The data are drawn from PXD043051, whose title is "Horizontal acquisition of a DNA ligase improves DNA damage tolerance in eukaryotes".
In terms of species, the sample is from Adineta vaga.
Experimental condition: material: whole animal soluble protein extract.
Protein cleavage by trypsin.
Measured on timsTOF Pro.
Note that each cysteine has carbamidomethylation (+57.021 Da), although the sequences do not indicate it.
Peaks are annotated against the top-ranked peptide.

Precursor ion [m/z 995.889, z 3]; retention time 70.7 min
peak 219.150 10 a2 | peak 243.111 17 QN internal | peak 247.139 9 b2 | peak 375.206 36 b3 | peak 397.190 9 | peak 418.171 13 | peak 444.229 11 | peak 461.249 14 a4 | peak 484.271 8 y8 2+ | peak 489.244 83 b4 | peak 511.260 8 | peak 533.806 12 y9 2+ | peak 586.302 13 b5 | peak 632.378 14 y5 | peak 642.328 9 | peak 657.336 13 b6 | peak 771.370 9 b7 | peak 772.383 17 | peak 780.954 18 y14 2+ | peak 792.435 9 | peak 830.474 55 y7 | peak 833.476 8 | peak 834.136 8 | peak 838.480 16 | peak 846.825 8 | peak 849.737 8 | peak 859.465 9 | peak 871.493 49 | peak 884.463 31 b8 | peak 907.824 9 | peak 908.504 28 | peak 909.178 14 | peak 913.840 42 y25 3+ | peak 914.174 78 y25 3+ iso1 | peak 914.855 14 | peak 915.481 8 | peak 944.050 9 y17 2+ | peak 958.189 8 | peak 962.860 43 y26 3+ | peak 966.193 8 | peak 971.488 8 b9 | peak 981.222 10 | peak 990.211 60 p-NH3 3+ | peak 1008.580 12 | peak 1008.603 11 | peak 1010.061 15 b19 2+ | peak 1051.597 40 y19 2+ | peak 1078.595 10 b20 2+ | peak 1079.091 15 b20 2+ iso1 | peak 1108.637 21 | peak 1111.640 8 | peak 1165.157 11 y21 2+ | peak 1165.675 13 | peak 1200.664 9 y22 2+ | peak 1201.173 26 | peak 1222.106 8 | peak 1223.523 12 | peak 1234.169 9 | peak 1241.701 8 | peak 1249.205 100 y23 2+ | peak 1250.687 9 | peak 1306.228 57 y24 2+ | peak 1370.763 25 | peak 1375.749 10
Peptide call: VFQNPANLSQLVNRPALGVHPTPQFIK - 0.99
PTMs: none
Formula: C137H217N39O36
Bond coverage: 15 of 26
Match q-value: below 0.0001
Precursor neutral mass: 2984.645 Da